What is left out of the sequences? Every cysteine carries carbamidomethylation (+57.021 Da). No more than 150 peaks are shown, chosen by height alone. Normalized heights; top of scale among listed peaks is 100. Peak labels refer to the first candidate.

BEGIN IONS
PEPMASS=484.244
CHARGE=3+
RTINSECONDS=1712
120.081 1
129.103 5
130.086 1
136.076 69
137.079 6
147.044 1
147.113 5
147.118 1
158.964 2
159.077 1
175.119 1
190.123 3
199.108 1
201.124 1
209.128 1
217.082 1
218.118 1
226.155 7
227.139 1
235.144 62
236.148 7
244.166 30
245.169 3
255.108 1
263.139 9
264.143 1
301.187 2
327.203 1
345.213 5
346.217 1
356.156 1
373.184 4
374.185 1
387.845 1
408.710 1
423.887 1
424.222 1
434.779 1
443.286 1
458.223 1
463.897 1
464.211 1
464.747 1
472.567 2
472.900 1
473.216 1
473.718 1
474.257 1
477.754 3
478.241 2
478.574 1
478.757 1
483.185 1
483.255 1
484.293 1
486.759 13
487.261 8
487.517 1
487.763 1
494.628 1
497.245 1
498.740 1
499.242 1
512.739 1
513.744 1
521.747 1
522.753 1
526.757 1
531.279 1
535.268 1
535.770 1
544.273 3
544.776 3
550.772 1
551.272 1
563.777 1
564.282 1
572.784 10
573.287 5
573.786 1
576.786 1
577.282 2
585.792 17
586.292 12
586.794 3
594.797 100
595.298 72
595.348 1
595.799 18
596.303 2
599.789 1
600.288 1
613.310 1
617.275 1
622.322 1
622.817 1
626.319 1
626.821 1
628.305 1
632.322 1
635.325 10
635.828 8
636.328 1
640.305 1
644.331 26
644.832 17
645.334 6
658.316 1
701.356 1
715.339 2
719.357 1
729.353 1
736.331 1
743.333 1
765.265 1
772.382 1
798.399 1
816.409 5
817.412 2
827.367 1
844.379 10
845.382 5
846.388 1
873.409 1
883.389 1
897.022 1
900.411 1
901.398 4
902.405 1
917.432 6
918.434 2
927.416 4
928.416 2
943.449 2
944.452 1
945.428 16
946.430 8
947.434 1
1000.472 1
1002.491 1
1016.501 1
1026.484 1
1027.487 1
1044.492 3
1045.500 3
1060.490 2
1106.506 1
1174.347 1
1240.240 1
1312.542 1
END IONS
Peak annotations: 147.113 y1 | 244.166 y2 | 345.213 y3 | 474.257 y4 | 531.279 y5 | 632.322 y6 | 719.357 y7 | 816.409 y8 | 408.710 y8++ | 486.759 y9++ | 544.273 y10++ | 594.797 y11++ | 644.331 y12++ | 263.139 b2 | 1106.506 b10 | 129.103 y1-H2O | 130.086 y1-NH3 | 226.155 y2-H2O | 227.139 y2-NH3 | 327.203 y3-H2O | 798.399 y8-H2O | 477.754 y9-H2O++ | 535.268 y10-H2O++ | 585.792 y11-H2O++ | 715.339 b6-NH3 | 235.144 a2 | 478.241 p-H2O+++ | 159.077 int TG | 199.108 int TP | 201.124 int VT | 217.082 int TD | 373.184 int TDR | 136.076 Imm-Y | 137.079 Imm-Y iso1 | 236.148 a2 iso1 | 245.169 y2 iso1 | 264.143 b2 iso1 | 346.217 y3 iso1 | 374.185 int TDR iso1 | 478.574 p-H2O+++ iso1 | 487.261 y9++ iso1 | 487.763 y9++ iso2 | 535.770 y10-H2O++ iso1 | 544.776 y10++ iso1 | 586.292 y11-H2O++ iso1 | 586.794 y11-H2O++ iso2 | 595.298 y11++ iso1 | 595.799 y11++ iso2 | 596.303 y11++ iso3 | 644.832 y12++ iso1 | 645.334 y12++ iso2 | 817.412 y8 iso1
Candidate: YVTDRPSTGETPK (prob. 99%)
Elemental formula: C62H99N17O23; Theoretical neutral mass: 1449.7100 Da; Share of listed intensity explained: 76%; Order taken from the database: none

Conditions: The enzyme used for digestion was trypsin. The spectra were recorded on Q Exactive HF.